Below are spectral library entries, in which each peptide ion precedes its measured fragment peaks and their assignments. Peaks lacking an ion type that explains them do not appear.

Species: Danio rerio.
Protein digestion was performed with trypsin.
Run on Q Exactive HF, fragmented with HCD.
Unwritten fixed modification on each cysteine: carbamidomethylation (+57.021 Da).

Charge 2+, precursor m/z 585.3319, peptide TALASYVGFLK
120.0814 51 immonium F
129.1028 30 y1-H2O
130.0870 10 y1-NH3
136.0760 44 immonium Y
145.0975 86 a2
147.1133 25 y1
157.1340 31 int(AL-CO)
159.0784 6 int(AS)
173.0925 100 b2
185.1290 32 int(AL)
251.1024 14 int(SY)
260.1975 12 y2
286.1768 31 b3
407.2651 6 y3
464.2877 29 y4
563.3561 16 y5
726.4197 16 y6
813.4519 83 y7
866.4766 7 y8-H2O
884.4897 81 y8
997.5735 49 y9
Confidence: very strong, 99%

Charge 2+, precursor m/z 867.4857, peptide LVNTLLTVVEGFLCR
120.0811 18 immonium F
175.1200 7 y1
185.1653 65 a2
198.0871 7 int(NT-H2O)
201.1241 6 int(TV)
213.1600 57 b2
216.0983 12 int(NT)
229.1177 10 int(VE)
311.1720 12 int(NTL-H2O)
327.2031 11 b3
329.1827 15 int(NTL)
335.1506 6 y2
410.2404 18 b4-H2O
428.2514 25 b4
442.2682 12 int(NTLL)
448.2303 6 y3
513.3403 7 a5
523.3224 13 b5-H2O
541.3364 12 b5
595.2984 7 y4
652.3246 37 y5
737.4583 6 b7-H2O
781.3676 25 y6
880.4363 56 y7
979.5049 38 y8
1080.5526 100 y9
1175.6317 6 y10-H2O
1193.6370 90 y10
1306.7150 19 y11
1407.7728 10 y12
1521.8037 10 y13
Confidence: very strong, 99%

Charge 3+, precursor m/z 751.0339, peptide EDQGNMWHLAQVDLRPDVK
110.0720 23 immonium H
129.1027 78 y1-H2O
130.0865 41 y1-NH3
147.1130 75 y1
217.0837 13 a2
227.0667 24 b2-H2O
246.1815 100 y2
344.1808 14 y3-NH3
355.1261 24 b3-H2O
364.2263 19 y6^2+
482.2728 38 int(DLRP)
627.3619 14 y11^2+
657.2343 13 b6-H2O
695.8956 35 y12^2+
727.4487 33 y6
745.0234 22 p-H2O^3+
788.9358 23 y13^2+
842.4728 25 y7
911.4784 22 y15^2+
939.9802 28 y16^2+
980.3738 13 b8-H2O
994.4599 48 b17-H2O^2+
1003.4673 24 b17^2+
1140.6367 21 y10
Confidence: very strong, 99%

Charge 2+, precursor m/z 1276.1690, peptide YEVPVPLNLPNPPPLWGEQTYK
129.1023 4 y1-H2O
136.0762 9 immonium Y
147.1121 4 y1
169.1335 10 int(VP-CO)
183.1495 5 int(PL-CO)
197.1290 10 int(VP)
211.1456 3 int(PL)
212.1038 6 int(PN)
228.1348 5 int(LN)
293.1139 25 b2
294.1805 4 int(PVP)
296.1975 4 int(VPV)
325.1872 35 int(PLN)
392.1820 14 b3
407.2679 6 int(PVPL)
438.2724 29 int(PLNL)
489.2348 19 b4
539.2818 4 y4
560.3070 4 a5
588.3006 8 b5
649.3665 13 int(PLNLPN)
658.3353 4 y11^2+
658.8397 4 y11^2+ isotope
725.3519 14 y6
763.8834 4 y13^2+
911.4221 10 y7
982.5239 24 y17^2+
1025.5647 13 b9
1080.5663 9 y19^2+
1121.5641 10 y9
1218.6282 22 y10
1297.6426 5 y11-H2O
1315.6699 100 y11
1429.6893 6 y12
1509.7281 4 y13-NH3
1526.7705 80 y13
1639.8354 8 y14
1753.8966 5 y15
1946.9921 4 y17-NH3
1964.0188 18 y17
Confidence: very strong, 99%